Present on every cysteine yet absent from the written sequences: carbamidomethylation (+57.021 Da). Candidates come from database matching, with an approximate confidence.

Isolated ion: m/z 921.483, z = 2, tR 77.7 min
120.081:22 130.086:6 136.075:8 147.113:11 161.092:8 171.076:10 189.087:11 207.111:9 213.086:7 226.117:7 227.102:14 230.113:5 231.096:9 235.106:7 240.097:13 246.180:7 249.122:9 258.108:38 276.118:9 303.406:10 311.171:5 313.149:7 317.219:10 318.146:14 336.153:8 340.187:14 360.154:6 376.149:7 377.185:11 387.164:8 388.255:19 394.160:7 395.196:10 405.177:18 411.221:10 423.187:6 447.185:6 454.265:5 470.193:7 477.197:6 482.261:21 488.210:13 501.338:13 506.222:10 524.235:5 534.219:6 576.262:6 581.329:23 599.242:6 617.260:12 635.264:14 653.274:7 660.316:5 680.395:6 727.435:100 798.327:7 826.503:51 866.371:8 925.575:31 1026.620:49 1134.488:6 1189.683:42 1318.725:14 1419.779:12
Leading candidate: TSSFTEYTVVPEIAAVK
Estimated confidence: 99%
Mods: none
Cleavages seen: 14 of 16
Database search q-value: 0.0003
Source protein: Alcohol dehydrogenase 6A (class V) (Adh6a, E9Q5Z6)
Position in protein: 144-160
Neutral mass: 1840.951 Da
Residues whose order the peaks leave open: T1-S2, P11-E12
Ions assigned: 727.435 = y7 | 826.503 = y8 | 1026.620 = y10 | 1189.683 = y11 | 258.108 = b3-H2O | 925.575 = y9 | 581.329 = PEIAAV internal | 120.081 = Imm-F | 482.261 = PEIAA internal | 388.255 = y4 | 405.177 = b4-H2O | 340.187 = PEI internal | 227.102 = PE internal | 318.146 = SFT-H2O internal | 635.264 = b6-H2O | 1318.725 = y12 | 501.338 = y5 | 1419.779 = y13 | 189.087 = b2 | 147.113 = y1 | 317.219 = y3 | 506.222 = b5-H2O | 411.221 = PEIA internal | 171.076 = b2-H2O | 207.111 = SF-CO internal | 231.096 = TE internal | 276.118 = b3 | 249.122 = FT internal | 136.075 = Imm-Y | 161.092 = a2 | 336.153 = SFT internal | 394.160 = TEY internal | 653.274 = b6 | 798.327 = b7-H2O | 235.106 = SF internal | 246.180 = y2 | 213.086 = TE-H2O internal | 376.149 = TEY-H2O internal | 130.086 = y1-NH3 | 423.187 = b4 | 524.235 = b5

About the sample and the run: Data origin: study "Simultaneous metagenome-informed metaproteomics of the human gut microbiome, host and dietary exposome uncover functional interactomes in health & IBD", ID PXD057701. Organisms in this study: Homo sapiens and Mus musculus. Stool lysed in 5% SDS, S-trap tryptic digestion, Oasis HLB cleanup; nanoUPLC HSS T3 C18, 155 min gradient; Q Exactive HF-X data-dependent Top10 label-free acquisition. Proteolytic enzyme: trypsin. Acquired with HCD fragmentation.